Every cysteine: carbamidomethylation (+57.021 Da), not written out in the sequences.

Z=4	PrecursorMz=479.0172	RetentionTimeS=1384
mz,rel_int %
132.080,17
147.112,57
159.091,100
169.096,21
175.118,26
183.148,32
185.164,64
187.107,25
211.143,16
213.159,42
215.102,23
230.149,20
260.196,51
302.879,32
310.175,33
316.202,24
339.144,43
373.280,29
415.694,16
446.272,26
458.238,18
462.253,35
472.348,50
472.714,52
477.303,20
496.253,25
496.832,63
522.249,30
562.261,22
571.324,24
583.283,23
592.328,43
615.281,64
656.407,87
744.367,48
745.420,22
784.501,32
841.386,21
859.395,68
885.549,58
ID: KGTM[+15.9949]TTGHNVADLVVILK (prob. 90%)
Mods: oxidation on M4 | Formula: C83H145N23O26S | Calculated monoisotopic mass: 1912.0452 Da | Share of listed intensity explained: 25% | Cleavages seen: 8 of 17 | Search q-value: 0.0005 | From protein: Interleukin enhancer-binding factor 2 (Ilf2, Q9CXY6) | Order taken from the database: K1-H8, A11-D12, L13-V14
Marked peaks: 615.281 = b12++ | 147.112 = y1 | 472.714 = b9++ | 260.196 = y2 | 472.348 = y4 | 522.249 = b10++ | 373.280 = y3 | 169.096 = b2-NH3 | 415.694 = b8++
Probable co-eluting peptide: LVPGWTKPITIGR, charge 3, m/z 479.96; its peaks: 175.118 = y1 | 213.159 = b2 | 446.272 = y4 | 656.407 = y6 | 784.501 = y7 | 885.549 = y8

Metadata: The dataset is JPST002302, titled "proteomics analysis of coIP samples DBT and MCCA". This one is from Mus musculus. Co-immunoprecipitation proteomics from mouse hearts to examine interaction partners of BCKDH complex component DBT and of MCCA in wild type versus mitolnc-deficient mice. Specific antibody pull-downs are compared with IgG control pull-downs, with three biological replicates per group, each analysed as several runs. Recorded for this sample: treatment: anti-DBT antibody pull-down. Enzyme used for proteolysis: trypsin. The spectra come from Q Exactive, and fragmentation was by HCD.